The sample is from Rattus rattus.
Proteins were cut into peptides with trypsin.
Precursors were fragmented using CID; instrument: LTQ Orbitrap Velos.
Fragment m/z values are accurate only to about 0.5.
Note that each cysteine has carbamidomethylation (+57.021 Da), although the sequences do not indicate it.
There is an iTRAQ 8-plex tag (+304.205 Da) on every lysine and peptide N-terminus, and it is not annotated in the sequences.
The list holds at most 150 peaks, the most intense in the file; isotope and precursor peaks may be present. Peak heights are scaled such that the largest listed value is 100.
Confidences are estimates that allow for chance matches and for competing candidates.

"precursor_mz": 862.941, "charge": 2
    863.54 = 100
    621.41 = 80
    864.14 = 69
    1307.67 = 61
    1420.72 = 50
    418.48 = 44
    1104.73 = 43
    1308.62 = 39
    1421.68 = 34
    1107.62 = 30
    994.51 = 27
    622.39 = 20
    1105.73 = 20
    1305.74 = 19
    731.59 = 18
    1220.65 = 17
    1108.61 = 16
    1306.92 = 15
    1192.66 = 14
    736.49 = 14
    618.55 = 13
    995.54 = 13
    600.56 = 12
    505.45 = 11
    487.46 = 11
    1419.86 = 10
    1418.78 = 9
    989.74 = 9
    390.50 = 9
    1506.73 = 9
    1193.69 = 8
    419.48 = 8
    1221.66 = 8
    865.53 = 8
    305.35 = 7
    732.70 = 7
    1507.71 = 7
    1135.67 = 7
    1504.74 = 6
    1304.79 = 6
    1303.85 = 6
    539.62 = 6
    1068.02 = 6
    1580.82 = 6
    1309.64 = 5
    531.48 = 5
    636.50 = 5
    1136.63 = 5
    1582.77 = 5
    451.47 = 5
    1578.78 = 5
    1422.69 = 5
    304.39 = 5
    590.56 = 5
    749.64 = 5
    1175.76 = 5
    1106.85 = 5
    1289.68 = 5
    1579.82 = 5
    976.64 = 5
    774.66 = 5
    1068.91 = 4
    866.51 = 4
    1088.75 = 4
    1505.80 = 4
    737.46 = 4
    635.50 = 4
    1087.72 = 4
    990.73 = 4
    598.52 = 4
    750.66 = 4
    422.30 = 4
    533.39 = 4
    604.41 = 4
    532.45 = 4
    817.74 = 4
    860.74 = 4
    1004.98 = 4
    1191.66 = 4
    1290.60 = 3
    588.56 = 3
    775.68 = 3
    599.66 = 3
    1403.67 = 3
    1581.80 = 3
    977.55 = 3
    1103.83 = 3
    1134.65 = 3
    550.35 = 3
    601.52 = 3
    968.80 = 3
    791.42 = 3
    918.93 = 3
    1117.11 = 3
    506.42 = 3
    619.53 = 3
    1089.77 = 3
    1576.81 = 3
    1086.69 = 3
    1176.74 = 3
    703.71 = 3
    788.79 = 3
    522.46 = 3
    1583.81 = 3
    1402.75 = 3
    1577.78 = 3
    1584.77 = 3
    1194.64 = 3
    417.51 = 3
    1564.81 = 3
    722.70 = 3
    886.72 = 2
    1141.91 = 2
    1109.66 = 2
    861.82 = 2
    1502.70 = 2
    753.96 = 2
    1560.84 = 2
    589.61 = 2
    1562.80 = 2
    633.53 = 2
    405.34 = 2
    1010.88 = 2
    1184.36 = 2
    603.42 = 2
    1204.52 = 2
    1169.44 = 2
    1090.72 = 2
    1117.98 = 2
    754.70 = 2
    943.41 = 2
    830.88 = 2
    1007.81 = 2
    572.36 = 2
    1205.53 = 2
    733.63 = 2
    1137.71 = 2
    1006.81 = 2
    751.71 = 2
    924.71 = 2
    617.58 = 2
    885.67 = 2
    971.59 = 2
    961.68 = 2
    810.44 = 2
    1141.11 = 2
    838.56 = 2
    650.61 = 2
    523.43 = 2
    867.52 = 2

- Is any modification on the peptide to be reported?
  No, none to report.

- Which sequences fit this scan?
  1. LSLLEEDAQSCR, confident

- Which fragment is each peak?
  a1 (390.50), b1 (418.48), b1 M+1 (419.48), y3 (422.30), b2-H2O (487.46), b2 (505.45), b2 M+1 (506.42), y4 (550.35), a3 (590.56), b3-H2O (600.56), b3-H2O M+1 (601.52), y5-H2O (603.42), y5-NH3 (604.41), b3 (618.55), b3 M+1 (619.53), y5 (621.41), y5 M+1 (622.39), a4 (703.71), b4 (731.59), b4 M+1 (732.70), y6 (736.49), y6 M+1 (737.46), b5 (860.74), b5 M+1 (861.82), y7 (865.53), y7 M+1 (866.51), b6 (989.74), b6 M+1 (990.73), y8 (994.51), y8 M+1 (995.54), b7-H2O (1086.69), b7 (1104.73), b7 M+1 (1105.73), y9 (1107.62), y9 M+1 (1108.61), b8 (1175.76), b8 M+1 (1176.74), y10 (1220.65), y10 M+1 (1221.66), y11-H2O (1289.68), b9 (1303.85), b9 M+1 (1304.79), y11 (1307.67), y11 M+1 (1308.62)

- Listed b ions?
  b1, b2, b3, b4, b5, b6, b7, b8 and b9.

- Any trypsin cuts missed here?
  None present.

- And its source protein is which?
  MMS19 nucleotide excision repair protein (Mms19, M0R6T4, Rattus norvegicus), residues 493 to 504.

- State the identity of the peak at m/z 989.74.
  At m/z 989.74: b6, corresponding to the first 6 residues (LSLLEE), charge 1+.